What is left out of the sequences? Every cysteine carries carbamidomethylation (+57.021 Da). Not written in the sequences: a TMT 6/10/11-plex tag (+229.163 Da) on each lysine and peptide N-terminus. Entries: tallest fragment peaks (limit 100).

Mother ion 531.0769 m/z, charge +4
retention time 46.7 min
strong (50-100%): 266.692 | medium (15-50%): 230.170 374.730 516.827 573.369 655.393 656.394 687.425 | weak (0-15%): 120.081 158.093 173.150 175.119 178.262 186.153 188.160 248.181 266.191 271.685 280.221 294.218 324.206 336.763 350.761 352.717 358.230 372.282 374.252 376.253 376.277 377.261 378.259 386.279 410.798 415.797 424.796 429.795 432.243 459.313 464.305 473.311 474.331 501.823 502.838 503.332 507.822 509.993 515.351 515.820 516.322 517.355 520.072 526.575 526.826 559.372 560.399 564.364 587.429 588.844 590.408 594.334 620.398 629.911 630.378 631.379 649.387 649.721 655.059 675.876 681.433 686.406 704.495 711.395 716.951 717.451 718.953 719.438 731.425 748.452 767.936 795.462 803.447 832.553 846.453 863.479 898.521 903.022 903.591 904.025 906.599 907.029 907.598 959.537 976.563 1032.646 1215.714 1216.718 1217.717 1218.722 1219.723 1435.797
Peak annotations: 266.69 is y2^2 | 516.83 is b6^2 | 230.17 is tag ion | 374.73 is y4^2 | 687.43 is b9^2 | 573.37 is b7^2 | 795.46 is b11^2 | 175.12 is y1 | 507.82 is b6-H2O^2 | 473.31 is b5^2 | 386.28 is b3^2 | 294.22 is b1^2 | 350.76 is b2^2 | 629.91 is b8^2 | 429.80 is b4^2 | 564.36 is b7-H2O^2 | 675.88 is y10^2 | 711.40 is y11^2 | 846.45 is y5-NH3 | 1032.65 is b6 | 767.94 is y12^2 | 526.58 is precursor-H2O^4 | 515.35 is y2-NH3 | 587.43 is b1 | 630.38 is y3-NH3 | 731.43 is y4-NH3 | 464.31 is b5-H2O^2 | 748.45 is y4 | 976.56 is y6 | 526.83 is precursor-NH3^4 | 959.54 is y6-NH3 | 863.48 is y5 | 432.24 is y5^2 | 158.09 is y1-NH3 | 588.84 is y8^2 | 324.21 is y3^2
Suggested sequence: KLASSSLLDTDKR
Assignment confidence: almost certain, 99%
Modified residues: only the fixed ones; Monoisotopic mass: 2120.2774 Da; Error: +0.5 ppm; Bond coverage: 12 of 12; Order not shown by the fragments: none

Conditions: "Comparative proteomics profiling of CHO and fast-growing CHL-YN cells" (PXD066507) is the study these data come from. Source species: Cricetulus griseus. The study compares the proteomes of antibody-producing Chinese hamster lung (CHL-YN) cells, antibody-producing CHO-K1 cells and Chinese hamster lung tissue. The aim is to find which features of the fast-growing CHL-YN host come from the tissue and which are unique to the cell line. Biological triplicates of each group were TMT10plex-labelled, pooled and fractionated into 24 fractions, so each run holds all groups. Recorded for this sample: tmt channels: CHO-K1-IgG cells, CHL-YN-IgG cells, lung tissue (triplicates); fraction: 24. The protease used was trypsin. Acquired on Orbitrap Fusion Lumos with HCD.